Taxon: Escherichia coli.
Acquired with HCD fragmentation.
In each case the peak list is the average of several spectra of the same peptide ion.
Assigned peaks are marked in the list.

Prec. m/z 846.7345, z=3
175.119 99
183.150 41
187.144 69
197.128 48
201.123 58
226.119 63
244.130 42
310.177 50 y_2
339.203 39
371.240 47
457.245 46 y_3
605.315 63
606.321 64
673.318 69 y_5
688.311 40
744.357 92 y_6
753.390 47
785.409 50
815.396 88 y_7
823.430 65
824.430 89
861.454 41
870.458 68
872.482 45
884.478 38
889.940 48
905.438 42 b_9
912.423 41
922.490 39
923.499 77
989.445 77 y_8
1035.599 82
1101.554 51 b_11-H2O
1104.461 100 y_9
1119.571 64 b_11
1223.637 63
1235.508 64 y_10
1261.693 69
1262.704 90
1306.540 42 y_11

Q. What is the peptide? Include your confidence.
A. AAGYELGKDITLAMDC[Propionamide]AASEFYK (0.99)

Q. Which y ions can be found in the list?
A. y2, y3, y5, y6, y7, y8, y9, y10 and y11.

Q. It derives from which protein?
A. Enolase (eno, P0A6P9), residues 232 to 254.